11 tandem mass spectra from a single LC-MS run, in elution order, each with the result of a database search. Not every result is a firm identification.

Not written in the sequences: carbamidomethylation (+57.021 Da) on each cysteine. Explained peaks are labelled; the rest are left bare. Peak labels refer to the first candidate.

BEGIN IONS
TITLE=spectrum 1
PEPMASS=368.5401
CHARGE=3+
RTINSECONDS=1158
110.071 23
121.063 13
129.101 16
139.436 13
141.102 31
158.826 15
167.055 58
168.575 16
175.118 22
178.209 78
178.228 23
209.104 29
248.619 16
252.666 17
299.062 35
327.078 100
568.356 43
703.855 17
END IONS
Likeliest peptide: none found

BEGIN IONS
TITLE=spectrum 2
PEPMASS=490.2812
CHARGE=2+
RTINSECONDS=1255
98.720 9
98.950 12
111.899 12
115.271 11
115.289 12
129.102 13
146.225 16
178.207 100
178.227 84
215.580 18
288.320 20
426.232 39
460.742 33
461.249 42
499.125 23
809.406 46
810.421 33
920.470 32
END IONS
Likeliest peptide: no reliable match

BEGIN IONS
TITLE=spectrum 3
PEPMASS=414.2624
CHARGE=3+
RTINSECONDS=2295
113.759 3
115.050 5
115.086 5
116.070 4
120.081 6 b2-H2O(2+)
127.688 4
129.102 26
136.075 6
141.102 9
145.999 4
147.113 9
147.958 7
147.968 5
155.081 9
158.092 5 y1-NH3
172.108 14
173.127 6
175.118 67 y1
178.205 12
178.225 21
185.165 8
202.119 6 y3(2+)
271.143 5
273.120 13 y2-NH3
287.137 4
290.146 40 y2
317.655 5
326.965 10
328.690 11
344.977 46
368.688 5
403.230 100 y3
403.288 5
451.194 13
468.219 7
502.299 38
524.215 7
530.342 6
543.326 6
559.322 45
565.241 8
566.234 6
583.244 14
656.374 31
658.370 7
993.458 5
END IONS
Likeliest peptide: KQLK[+114.0429]LLLDR
Est. probability: 0.30

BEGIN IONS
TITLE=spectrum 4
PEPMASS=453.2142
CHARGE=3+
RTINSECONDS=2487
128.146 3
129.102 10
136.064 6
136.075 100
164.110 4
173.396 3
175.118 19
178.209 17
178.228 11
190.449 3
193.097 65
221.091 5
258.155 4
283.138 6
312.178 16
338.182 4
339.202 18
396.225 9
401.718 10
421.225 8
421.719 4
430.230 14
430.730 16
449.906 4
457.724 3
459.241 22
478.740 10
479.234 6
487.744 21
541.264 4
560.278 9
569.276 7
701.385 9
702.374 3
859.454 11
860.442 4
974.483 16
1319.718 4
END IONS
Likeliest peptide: no reliable match

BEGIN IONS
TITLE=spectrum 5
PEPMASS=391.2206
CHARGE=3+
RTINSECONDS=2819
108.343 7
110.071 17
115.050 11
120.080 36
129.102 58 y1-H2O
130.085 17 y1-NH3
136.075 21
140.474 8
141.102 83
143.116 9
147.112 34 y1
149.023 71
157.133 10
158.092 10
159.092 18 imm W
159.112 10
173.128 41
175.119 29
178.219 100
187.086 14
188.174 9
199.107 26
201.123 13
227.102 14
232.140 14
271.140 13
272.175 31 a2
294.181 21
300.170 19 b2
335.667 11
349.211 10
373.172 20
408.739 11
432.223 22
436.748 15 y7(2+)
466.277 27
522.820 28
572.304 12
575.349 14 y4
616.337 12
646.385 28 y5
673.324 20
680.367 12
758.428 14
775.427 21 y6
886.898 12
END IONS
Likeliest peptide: LWPEASK[+114.0429]VK
Est. probability: 0.90
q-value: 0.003

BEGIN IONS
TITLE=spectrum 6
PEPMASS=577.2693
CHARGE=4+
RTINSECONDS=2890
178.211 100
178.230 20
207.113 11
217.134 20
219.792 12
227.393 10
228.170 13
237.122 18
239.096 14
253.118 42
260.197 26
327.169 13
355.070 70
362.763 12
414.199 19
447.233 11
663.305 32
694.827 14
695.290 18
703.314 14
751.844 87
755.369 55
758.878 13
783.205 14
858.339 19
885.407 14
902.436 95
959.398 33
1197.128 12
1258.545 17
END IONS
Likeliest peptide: unknown

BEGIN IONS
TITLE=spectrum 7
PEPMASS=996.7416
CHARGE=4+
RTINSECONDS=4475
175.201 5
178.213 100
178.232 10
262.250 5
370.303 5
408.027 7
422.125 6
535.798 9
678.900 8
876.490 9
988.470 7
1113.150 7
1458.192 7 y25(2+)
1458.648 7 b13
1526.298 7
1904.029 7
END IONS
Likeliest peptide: HVSSQRTSSVNQM[+15.9949]CPEEGQASQELQTLPRVPALFR
Est. probability: 0.60

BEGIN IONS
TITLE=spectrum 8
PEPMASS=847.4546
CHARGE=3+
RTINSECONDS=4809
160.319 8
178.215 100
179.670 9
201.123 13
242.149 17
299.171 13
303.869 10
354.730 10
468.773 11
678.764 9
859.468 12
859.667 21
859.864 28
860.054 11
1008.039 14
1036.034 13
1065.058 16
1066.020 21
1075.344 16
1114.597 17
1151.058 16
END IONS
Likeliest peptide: unidentified

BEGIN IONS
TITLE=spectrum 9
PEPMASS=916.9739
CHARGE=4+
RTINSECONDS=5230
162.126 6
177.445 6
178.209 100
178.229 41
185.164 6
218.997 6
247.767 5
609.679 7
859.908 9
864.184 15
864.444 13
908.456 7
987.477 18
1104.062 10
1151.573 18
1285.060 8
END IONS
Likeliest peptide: no reliable match

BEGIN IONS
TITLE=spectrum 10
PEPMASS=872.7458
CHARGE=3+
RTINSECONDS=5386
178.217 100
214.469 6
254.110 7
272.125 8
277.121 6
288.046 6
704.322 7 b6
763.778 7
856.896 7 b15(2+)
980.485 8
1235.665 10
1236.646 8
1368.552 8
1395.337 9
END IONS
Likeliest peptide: LNDVFDPDSTQVHMISAAMAGHFL
Est. probability: 0.35

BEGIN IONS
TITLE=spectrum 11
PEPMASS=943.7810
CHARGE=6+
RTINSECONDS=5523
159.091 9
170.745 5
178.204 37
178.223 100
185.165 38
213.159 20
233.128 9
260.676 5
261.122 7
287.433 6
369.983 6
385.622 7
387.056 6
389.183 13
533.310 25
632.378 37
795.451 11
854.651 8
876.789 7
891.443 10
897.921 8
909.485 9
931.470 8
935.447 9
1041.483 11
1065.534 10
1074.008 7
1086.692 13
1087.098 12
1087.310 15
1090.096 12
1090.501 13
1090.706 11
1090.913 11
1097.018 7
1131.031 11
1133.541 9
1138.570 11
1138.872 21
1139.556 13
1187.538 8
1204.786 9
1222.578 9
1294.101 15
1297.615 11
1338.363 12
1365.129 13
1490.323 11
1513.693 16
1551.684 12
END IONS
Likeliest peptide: no confident match

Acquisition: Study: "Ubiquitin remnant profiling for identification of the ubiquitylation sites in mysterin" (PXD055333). Sampled organism(s): Homo sapiens. Experimental condition: strain: HEK293T; material: cells; genotype: mysterin RING finger mutant (H4014N) overexpression; extract: K-ε-GG ubiquitin remnant peptide enrichment. Proteins were cut into peptides with trypsin. Which instrument and fragmentation? Orbitrap Fusion Lumos and HCD.